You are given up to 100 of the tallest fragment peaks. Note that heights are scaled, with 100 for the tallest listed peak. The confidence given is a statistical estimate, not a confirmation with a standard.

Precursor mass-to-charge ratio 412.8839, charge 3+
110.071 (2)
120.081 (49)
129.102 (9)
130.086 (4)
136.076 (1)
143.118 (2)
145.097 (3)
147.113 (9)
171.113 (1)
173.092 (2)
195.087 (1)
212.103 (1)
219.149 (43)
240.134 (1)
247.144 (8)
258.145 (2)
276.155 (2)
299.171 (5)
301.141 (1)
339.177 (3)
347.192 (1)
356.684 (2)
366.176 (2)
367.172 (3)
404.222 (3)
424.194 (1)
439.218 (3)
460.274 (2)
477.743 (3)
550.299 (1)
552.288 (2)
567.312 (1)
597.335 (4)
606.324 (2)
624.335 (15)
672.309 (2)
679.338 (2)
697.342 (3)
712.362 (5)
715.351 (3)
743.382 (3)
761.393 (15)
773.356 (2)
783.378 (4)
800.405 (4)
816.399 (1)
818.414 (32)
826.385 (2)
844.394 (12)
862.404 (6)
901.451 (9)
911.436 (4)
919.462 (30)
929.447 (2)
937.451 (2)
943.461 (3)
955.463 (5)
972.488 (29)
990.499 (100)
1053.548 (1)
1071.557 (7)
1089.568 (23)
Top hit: FVATGHGKYEK (prob. 99%)
Chemical formula: C57H85N15O16
Calculated mass: 1235.6299 Da
Precursor mass error: -0.0 ppm
Source protein: Lymphocyte-specific protein 1 (Lsp1, P19973)
Taxon: Mus musculus
Labelled peaks:
immonium H	110.071
immonium F	120.081
y1-18	129.102
y1-17	130.086
immonium Y	136.076
internal VA-28	143.118
internal AT-28	145.097
y1	147.113
internal VA	171.113
internal AT	173.092
internal GH	195.087
a2	219.149
b2	247.144
y2-18	258.145
y2	276.155
internal ATGH	367.172
y3	439.218
y4	567.312
y5-18	606.324
y5	624.335
y6-18	743.382
y6	761.393
y7-18	800.405
y7	818.414
y8-18	901.451
y8	919.462
y9-18	972.488
y9	990.499
y10-18	1071.557
y10	1089.568

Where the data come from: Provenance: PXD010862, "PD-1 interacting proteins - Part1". Organism of origin: Mus musculus. The sample: material: CD4+ effector T cells; extract: Strep-Tactin affinity purification of PD-1 complexes. enzyme=trypsin. The instrument was Orbitrap Fusion Lumos. Peaks come from MaxQuant's processed lists, in which most multiply charged fragments are given as 1+.